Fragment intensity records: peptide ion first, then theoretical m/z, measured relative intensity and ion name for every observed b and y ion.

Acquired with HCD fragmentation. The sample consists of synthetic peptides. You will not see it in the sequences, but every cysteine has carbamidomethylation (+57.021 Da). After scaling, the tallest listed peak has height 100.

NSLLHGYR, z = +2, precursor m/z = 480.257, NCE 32
175.12 ... 10 (y1),
202.08 ... 34 (b2),
266.63 ... 33 (y4^2),
315.17 ... 35 (b3),
323.18 ... 18 (y5^2),
338.18 ... 3 (y2),
379.72 ... 13 (y6^2),
395.20 ... 48 (y3),
423.24 ... 19 (y7^2),
532.26 ... 100 (y4),
565.31 ... 3 (b5),
622.33 ... 1 (b6),
645.35 ... 81 (y5),
758.43 ... 30 (y6),
845.46 ... 9 (y7)

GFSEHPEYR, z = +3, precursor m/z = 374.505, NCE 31
175.12 ... 23 (y1),
205.10 ... 5 (b2),
282.64 ... 12 (y4^2),
338.18 ... 26 (y2),
351.17 ... 38 (y5^2),
415.69 ... 3 (y6^2),
459.21 ... 28 (y7^2),
467.22 ... 6 (y3),
564.28 ... 100 (y4),
701.34 ... 11 (y5)

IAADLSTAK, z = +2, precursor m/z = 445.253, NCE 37
147.11 ... 100 (y1),
185.13 ... 58 (b2),
218.15 ... 42 (y2),
319.20 ... 35 (y3),
371.19 ... 22 (b4),
406.23 ... 44 (y4),
519.31 ... 41 (y5),
634.34 ... 28 (y6),
705.38 ... 72 (y7),
776.41 ... 74 (y8)

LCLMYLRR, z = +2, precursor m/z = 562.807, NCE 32
175.12 ... 91 (y1),
274.12 ... 100 (b2),
369.71 ... 4 (y5^2),
387.21 ... 43 (b3),
426.25 ... 34 (y6^2),
444.30 ... 5 (y3),
506.26 ... 75 (y7^2),
518.25 ... 4 (b4),
607.37 ... 21 (y4),
681.31 ... 3 (b5),
738.41 ... 26 (y5),
794.39 ... 4 (b6),
851.49 ... 34 (y6),
950.50 ... 54 (b7),
1011.52 ... 5 (y7)

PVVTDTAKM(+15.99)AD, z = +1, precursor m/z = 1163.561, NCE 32
197.13 ... 100 (b2),
296.20 ... 78 (b3),
352.12 ... 16 (y3),
397.24 ... 41 (b4),
480.21 ... 62 (y4),
512.27 ... 68 (b5),
551.25 ... 25 (y5),
613.32 ... 40 (b6),
652.30 ... 27 (y6),
684.36 ... 54 (b7),
767.32 ... 12 (y7),
812.45 ... 59 (b8),
868.37 ... 17 (y8),
959.49 ... 24 (b9),
967.44 ... 11 (y9),
1030.52 ... 18 (b10)

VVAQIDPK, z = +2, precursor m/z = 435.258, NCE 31
147.11 ... 17 (y1),
199.14 ... 33 (b2),
244.17 ... 100 (y2),
270.18 ... 3 (b3),
359.19 ... 7 (y3),
385.72 ... 2 (y7^2),
398.24 ... 3 (b4),
472.28 ... 9 (y4),
600.34 ... 9 (y5),
626.35 ... 2 (b6),
671.37 ... 85 (y6),
770.44 ... 16 (y7)

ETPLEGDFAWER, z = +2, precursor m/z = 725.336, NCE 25
175.12 ... 1 (y1),
231.10 ... 3 (b2),
304.16 ... 2 (y2),
328.15 ... 1 (b3),
441.23 ... 1 (b4),
490.24 ... 3 (y3),
505.22 ... 1 (y8^2),
561.28 ... 3 (y4),
561.76 ... 1 (y9^2),
570.28 ... 2 (b5),
610.29 ... 100 (y10^2),
627.30 ... 1 (b6),
660.81 ... 3 (y11^2),
708.35 ... 5 (y5),
823.37 ... 3 (y6),
880.39 ... 24 (y7),
889.39 ... 1 (b8),
960.43 ... 1 (b9),
1009.44 ... 19 (y8),
1122.52 ... 5 (y9),
1146.51 ... 1 (b10),
1219.57 ... 12 (y10)